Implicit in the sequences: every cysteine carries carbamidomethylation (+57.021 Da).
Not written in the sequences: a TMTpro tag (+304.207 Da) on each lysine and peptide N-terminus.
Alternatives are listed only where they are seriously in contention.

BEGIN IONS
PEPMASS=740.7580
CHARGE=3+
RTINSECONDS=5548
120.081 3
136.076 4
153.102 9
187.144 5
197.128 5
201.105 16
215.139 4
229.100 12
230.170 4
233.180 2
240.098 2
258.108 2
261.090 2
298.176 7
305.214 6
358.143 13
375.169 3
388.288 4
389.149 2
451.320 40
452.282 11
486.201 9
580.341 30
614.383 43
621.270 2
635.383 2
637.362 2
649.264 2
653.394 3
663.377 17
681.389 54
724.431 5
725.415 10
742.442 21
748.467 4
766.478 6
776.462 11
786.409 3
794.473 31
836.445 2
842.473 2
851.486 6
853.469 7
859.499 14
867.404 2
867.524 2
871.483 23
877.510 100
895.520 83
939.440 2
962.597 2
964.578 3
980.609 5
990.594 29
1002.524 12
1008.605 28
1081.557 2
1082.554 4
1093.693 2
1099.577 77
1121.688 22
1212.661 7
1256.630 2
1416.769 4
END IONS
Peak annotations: 451.320 (y1); 614.383 (y2); 742.442 (y3); 871.483 (y4); 1002.524 (y5); 1099.577 (y6); 1212.661 (y7); 663.377 (y8++); 452.282 (b1); 580.341 (b2); 681.389 (b3); 794.473 (b4); 895.520 (b5); 1008.605 (b6); 1121.688 (b7); 724.431 (y3-H2O); 725.415 (y3-NH3); 853.469 (y4-H2O); 1081.557 (y6-H2O); 1082.554 (y6-NH3); 776.462 (b4-H2O); 877.510 (b5-H2O); 990.594 (b6-H2O); 653.394 (a3); 766.478 (a4); 867.524 (a5); 980.609 (a6); 1093.693 (a7); 187.144 (internal TI-CO); 197.128 (internal TI-H2O); 201.105 (internal PM-CO); 215.139 (internal TI); 229.100 (internal PM); 240.098 (internal EQ-H2O); 258.108 (internal EQ); 261.090 (internal ME); 358.143 (internal PME); 389.149 (internal MEQ); 486.201 (internal PMEQ); 649.264 (internal PMEQY); 120.081 (immonium F); 136.076 (immonium Y); 305.214 (tag ion)
Matches:
1. FQTITILPMEQYK 99%
PTMs: only the fixed ones
Molecular formula: C91[13C]14H168N18[15N]4O27S
Monoisotopic mass: 2219.2521 Da
Mass error: +0.0 ppm
Backbone bonds with an ion: 12 of 12

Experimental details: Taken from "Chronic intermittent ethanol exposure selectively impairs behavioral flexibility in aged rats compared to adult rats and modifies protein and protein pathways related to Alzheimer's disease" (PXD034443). The sample was sourced from Rattus norvegicus. Recorded for this sample: material: hippocampus; time: aged (70 weeks old at start); tmt mix: ethanol gavage and water gavage rats; fraction: 5. The peptides come from proteins digested with trypsin. Spectrometer: Q Exactive HF.